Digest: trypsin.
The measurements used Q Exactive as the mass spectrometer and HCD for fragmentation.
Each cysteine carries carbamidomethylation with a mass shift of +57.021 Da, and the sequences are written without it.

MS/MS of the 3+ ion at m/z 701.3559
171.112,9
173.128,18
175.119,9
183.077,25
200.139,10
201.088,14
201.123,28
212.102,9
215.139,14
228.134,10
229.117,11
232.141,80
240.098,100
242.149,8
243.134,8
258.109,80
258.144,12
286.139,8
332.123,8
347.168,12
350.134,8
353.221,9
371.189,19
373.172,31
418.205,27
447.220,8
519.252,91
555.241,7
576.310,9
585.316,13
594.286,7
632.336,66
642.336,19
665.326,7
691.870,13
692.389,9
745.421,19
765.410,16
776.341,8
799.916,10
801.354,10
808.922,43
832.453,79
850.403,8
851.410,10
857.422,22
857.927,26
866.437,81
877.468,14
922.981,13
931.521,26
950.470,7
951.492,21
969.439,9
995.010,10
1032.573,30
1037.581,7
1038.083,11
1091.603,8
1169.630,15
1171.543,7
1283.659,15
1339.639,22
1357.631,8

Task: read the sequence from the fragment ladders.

The precursor at m/z 701.3559, charge 3+, has a neutral mass of 2101.046 Da.

y series, C-terminal residue first, counted from water plus a proton (19.018):
y1 175.119: +156.101 = R
y2 232.141: +57.022 = G
y3 347.168: +115.027 = D
y4 418.205: +71.037 = A
y5 519.252: +101.047 = T
y6 632.336: +113.084 = L/I
y7 745.421: +113.085 = L/I
y8 832.453: +87.032 = S
y9 931.521: +99.068 = V
y10 1032.573: +101.052 = T
y11 1169.630: +137.057 = H
y12 1283.659: +114.029 = N
Subtracting the last y ion from MH+: 818.39 = unidentified residues

Reading from the N-terminal end, the b series starts at a proton (1.007):
b2 201.088: +200.081 = a mass that would fit A + E
b3 258.109: +57.021 = G
b4 371.189: +113.080 = L/I
b ion 1171.543: +800.354 = unidentified residues
b ion 1357.631: +186.088 = a mass that would fit W, or S + V

Across the two ladders, b 371.189 to the complement of y 1283.659: 448.21 = unidentified residues

These singly charged ions give only part of the sequence: <200.081>GL<448.21>NHTVSLLTADGR. L is written for L/I.

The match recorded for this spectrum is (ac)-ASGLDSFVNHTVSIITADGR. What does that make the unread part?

(ac)-AS weighs 200.080, for the gap of 200.081.
DSFV weighs 448.196, for the gap of 448.21.
The whole peptide comes to 2101.044 Da, against 2101.046 measured.

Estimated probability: 0.99
Ion assignments:
- internal-GL, 171.11
- internal-TV-CO, 173.13
- y1, 175.12
- b2-H2O, 183.08
- b2, 201.09
- internal-TV, 201.12
- internal-IT, 215.14
- internal-LD, 229.12
- y2, 232.14
- b3-H2O, 240.10
- b3, 258.11
- internal-SGL, 258.14
- internal-GLD, 286.14
- internal-DSF-H2O, 332.12
- y3, 347.17
- internal-DSF, 350.13
- b4, 371.19
- internal-SGLD, 373.17
- y4, 418.21
- y5, 519.25
- b6-H2O, 555.24
- y11-H2O++, 576.31
- y11++, 585.32
- y6, 632.34
- y12++, 642.34
- y13++, 691.87
- y7, 745.42
- y14++, 765.41
- y15-H2O++, 799.92
- y15++, 808.92
- y8, 832.45
- y16-H2O++, 857.42
- y16-NH3++, 857.93
- y16++, 866.44
- y17++, 922.98
- y9, 931.52
- y18++, 951.49
- y19++, 995.01
- y10, 1032.57
- y11, 1169.63
- b11, 1171.54
- y12, 1283.66
- b13-H2O, 1339.64
- b13, 1357.63